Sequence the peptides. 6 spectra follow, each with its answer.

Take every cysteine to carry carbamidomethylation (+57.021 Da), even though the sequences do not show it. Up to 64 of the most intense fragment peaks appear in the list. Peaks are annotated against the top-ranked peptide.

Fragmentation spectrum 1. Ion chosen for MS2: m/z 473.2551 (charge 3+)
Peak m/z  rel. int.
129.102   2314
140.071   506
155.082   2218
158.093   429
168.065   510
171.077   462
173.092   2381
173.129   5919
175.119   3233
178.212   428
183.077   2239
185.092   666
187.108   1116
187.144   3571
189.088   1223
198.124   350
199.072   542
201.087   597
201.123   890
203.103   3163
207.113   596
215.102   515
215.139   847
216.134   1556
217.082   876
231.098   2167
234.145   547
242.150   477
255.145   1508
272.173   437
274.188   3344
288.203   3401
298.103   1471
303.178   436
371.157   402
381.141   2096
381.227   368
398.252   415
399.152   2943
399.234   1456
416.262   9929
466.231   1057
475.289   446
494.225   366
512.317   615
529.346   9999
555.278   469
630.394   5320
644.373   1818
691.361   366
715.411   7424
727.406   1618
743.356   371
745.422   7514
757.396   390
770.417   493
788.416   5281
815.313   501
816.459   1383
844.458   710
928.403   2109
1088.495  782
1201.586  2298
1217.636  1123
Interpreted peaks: 234.15 (y2 +SK); 475.29 (y4 +LQ); 691.36 (y6 +TD); 788.42 (y7 +P); 1217.64 (y11); 201.12 (b2 +SL); 727.41 (b7); 129.10 (y1-H2O); 216.13 (y2-H2O); 173.09 (y3-NH3++); 173.13 (a2)
Sequences that fit:
1) SLDVSKPTDLQSK: 0.90
PTMs: none
Neutral mass: 1416.743 Da
Stretches of unproven order: S1-L2, D3-K6, T8-D9, L10-Q11, S12-K13

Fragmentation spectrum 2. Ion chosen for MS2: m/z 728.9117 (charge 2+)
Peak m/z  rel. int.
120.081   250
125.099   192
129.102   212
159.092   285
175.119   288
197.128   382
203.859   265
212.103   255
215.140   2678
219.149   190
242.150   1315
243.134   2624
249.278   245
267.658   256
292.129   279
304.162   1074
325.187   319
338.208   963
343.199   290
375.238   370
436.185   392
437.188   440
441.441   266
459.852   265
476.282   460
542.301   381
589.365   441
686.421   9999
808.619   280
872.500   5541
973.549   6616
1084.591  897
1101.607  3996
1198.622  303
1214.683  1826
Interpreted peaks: 175.12 (y1 +R); 375.24 (y3 +TV); 476.28 (y4 +T); 589.37 (y5 +L); 686.42 (y6 +P); 872.50 (y7 +W); 973.55 (y8 +T); 1101.61 (y9 +Q); 1214.68 (y10 +L); 243.13 (b2 +EI); 1084.59 (y9-NH3); 542.30 (y9-H2O++); 338.21 (b3-H2O); 215.14 (a2); 242.15 (int LQ); 325.19 (int LQT-H2O); 343.20 (int LQT); 159.09 (imm. W)
Sequences that fit:
1) EILQTWPLTTVR: 0.99
PTMs: none
Neutral mass: 1455.809 Da
Stretches of unproven order: E1-I2, T10-V11

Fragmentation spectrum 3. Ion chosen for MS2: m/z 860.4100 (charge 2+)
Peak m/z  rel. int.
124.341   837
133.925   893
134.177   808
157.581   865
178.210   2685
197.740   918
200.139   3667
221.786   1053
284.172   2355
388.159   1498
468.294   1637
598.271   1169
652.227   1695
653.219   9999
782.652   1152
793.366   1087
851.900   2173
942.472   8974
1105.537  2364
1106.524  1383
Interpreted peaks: 284.17 (y2 +HK); 468.29 (y4 +LA); 942.47 (y8); 1105.54 (y9 +Y); 598.27 (b5-NH3); 200.14 (a2); 851.90 (prec-NH3++); 388.16 (int YSH)
Sequences that fit:
1) QVYSHYPDFDLAHK: 0.90
PTMs: none
Neutral mass: 1718.805 Da
Stretches of unproven order: Q1-H5, P7-D10, L11-A12, H13-K14

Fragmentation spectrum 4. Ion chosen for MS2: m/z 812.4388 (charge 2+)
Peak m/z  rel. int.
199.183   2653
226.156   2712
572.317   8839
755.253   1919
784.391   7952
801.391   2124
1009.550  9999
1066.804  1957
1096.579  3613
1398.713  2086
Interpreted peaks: 572.32 (y5); 784.39 (y7 +PD); 1009.55 (y9 +PK); 1096.58 (y10 +S); 199.18 (a2); 226.16 (int PK)
Sequences that fit:
1) LISDVSPKPDAPQTR: 0.90
PTMs: none
Neutral mass: 1622.863 Da
Stretches of unproven order: L1-V5, P7-K8, P9-D10, A11-R15

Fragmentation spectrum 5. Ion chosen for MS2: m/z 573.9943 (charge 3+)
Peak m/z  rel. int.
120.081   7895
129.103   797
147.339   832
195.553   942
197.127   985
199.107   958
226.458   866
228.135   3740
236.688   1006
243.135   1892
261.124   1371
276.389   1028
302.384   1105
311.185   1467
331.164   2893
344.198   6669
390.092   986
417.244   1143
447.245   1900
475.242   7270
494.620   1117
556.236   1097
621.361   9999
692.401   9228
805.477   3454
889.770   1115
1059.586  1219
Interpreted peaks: 621.36 (y5); 311.19 (y5++); 692.40 (y6 +A); 805.48 (y7 +L); 228.14 (b2 +LN); 129.10 (y1-H2O); 243.14 (int LE); 261.12 (int PY); 120.08 (imm. F)
Sequences that fit:
1) LNLELGQFLAPYITK: 0.90
PTMs: none
Neutral mass: 1718.961 Da
Stretches of unproven order: L1-N2, L3-F8, P11-K15

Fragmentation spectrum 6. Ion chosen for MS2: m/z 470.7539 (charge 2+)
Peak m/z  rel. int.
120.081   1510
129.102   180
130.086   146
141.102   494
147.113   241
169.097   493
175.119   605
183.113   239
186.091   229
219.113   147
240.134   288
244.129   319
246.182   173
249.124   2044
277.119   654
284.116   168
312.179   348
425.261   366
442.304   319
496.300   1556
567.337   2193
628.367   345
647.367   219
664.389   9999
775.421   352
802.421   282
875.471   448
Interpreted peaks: 175.12 (y1 +R); 312.18 (y2 +H); 425.26 (y3 +I); 496.30 (y4 +A); 567.34 (y5 +A); 664.39 (y6 +P); 277.12 (b2 +FE); 647.37 (y6-NH3); 775.42 (y7-H2O); 249.12 (a2); 141.10 (int PA-CO); 169.10 (int PA); 240.13 (int PAA); 120.08 (imm. F)
Sequences that fit:
1) FEPAAIHR: 0.99
PTMs: none
Neutral mass: 939.493 Da
Stretches of unproven order: F1-E2

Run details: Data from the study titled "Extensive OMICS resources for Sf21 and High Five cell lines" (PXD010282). The study covers Spodoptera frugiperda and Trichoplusia ni. The proteins were cleaved with trypsin. Fragments with a clear isotope pattern were recalculated as singly charged ions.